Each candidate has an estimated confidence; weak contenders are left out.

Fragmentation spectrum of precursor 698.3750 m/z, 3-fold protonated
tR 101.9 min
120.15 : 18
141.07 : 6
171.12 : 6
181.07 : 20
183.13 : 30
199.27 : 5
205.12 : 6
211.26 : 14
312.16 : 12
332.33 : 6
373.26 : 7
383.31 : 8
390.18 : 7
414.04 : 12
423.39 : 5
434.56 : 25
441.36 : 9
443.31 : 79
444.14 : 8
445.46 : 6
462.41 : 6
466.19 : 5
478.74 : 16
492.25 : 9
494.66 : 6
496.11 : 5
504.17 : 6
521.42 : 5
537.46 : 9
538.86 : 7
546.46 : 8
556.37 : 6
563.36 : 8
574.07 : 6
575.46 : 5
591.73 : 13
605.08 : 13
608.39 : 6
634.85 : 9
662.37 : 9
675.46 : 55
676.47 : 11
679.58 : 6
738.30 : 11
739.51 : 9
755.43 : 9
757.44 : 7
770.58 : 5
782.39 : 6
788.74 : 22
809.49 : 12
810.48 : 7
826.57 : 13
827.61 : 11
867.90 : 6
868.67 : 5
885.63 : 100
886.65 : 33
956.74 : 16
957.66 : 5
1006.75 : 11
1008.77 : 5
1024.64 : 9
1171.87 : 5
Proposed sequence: FGANFAFAPTLAPLTEINAK
Probability correct: 99%
Matched intensity: 56% | Cleavages seen: 12 of 19 | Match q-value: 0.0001 | Order not shown by the fragments: F1-G2, A3-F5, P9-T10, T15-E16, N18-K20
Ions assigned:
| m/z | ion |
|---|---|
| 885.63 | y_8+ |
| 443.31 | y_8++ |
| 675.46 | y_6+ |
| 886.65 | y_8+ 13C |
| 788.74 | y_7+ |
| 120.15 | imm. F |
| 956.74 | y_9+ |
| 605.08 | b_12++ |
| 826.57 | b_8+ |
| 414.04 | b_8++ |
| 809.49 | b_8-NH3+ |
| 676.47 | y_6+ 13C |
| 755.43 | b_7+ |
| 537.46 | b_5+ |
| 634.85 | y_12++ |
| 1024.64 | b_10+ |
| 373.26 | b_4-NH3+ |
| 810.48 | b_8-NH3+ 13C |
| 205.12 | b_2+ |
| 445.46 | y_4+ |
| 332.33 | y_3+ |
| 608.39 | b_6+ |
| 957.66 | y_9+ 13C |

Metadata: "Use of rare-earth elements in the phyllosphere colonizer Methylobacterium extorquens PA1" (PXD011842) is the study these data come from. The sample is from Methylorubrum extorquens PA1. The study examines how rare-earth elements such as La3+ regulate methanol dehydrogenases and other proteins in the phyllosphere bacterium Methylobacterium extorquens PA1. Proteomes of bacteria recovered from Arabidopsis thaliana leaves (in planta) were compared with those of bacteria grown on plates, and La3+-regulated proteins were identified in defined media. Sample details: strain: PA1; material: bacterial cells. Peptides were produced with trypsin as the protease. Fragmentation was carried out by HCD, with Orbitrap Fusion as the instrument. Expect fragment mass errors of up to 0.5 m/z.